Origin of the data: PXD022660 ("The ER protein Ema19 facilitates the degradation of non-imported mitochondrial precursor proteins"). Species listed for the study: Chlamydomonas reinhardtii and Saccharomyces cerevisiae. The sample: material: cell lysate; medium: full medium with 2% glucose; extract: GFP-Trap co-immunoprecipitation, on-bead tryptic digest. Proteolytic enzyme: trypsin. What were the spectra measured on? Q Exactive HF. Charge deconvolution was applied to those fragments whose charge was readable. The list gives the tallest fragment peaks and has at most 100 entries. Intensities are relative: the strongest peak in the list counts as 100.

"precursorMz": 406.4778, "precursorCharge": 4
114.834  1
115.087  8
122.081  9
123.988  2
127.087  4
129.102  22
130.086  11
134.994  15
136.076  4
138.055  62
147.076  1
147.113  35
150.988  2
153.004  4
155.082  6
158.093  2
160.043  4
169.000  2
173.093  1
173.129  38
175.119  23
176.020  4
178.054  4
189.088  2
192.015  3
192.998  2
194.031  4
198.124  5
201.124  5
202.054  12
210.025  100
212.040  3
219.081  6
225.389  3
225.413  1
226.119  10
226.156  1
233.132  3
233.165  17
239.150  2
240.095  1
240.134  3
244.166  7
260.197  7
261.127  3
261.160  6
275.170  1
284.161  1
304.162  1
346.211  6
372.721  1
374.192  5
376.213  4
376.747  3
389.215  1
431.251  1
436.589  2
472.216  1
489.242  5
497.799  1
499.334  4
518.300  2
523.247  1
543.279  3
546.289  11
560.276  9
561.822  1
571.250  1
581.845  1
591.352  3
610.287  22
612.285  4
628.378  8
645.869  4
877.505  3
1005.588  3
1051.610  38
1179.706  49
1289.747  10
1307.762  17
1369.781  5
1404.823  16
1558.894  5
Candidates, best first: {"AM[Oxidation]PQKGGNAPRPVKR": "99%"}
Modifications: oxidation on M2
Chemical formula: C68H119N25O19S
Monoisotopic mass: 1621.8835 Da
Bond coverage: 8 of 14
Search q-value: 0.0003
Protein's organism: Saccharomyces cerevisiae
Order not fixed by the main ion series: A1-M2, G7-A9, P10-R11, P12-K14
Assigned peaks: 155.08: b2-CH4SO | 158.09: y1-NH3 | 175.12: y1 | 219.08: b2 | 376.75: y6^2+ | 436.59: y12^3+ | 497.80: y9^2+ | 499.33: y4 | 581.85: y11-NH3^2+ | 612.29: b6-NH3 | 645.87: y12-NH3^2+ | 1051.61: y10 | 1179.71: y11 | 1307.76: y12 | 1404.82: y13